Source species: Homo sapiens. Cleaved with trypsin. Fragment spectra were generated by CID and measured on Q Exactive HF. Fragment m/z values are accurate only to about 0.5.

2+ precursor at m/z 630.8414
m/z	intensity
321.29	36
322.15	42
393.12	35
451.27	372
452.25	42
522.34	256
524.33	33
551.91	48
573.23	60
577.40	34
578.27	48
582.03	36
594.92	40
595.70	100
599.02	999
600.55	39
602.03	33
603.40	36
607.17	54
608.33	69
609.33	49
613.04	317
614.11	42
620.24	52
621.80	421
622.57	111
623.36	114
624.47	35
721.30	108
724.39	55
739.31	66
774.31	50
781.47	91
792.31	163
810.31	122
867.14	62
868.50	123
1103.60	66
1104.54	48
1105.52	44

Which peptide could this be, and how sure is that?
#1 SAYASGTTAK[TMTpro] (confidence 0.99)

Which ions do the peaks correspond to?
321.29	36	n/a
322.15	42	b3
393.12	35	b4
451.27	372	y1
452.25	42	n/a
522.34	256	y2
524.33	33	n/a
551.91	48	y8^2+
573.23	60	n/a
577.40	34	n/a
578.27	48	n/a
582.03	36	n/a
594.92	40	n/a
595.70	100	n/a
599.02	999	n/a
600.55	39	n/a
602.03	33	n/a
603.40	36	n/a
607.17	54	n/a
608.33	69	n/a
609.33	49	n/a
613.04	317	n/a
614.11	42	n/a
620.24	52	b7-18
621.80	421	prec-18^2+
622.57	111	n/a
623.36	114	y3
624.47	35	y3 M+1
721.30	108	b8-18
724.39	55	y4
739.31	66	b8
774.31	50	n/a
781.47	91	y5
792.31	163	b9-18
810.31	122	b9
867.14	62	n/a
868.50	123	y6
1103.60	66	n/a
1104.54	48	n/a
1105.52	44	n/a

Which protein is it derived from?
Afadin (AFDN, P55196), residues 1187 to 1196.

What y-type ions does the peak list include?
y1, y2, y3, y4, y5, y6 and y8.

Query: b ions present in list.
b3, b4, b8 and b9.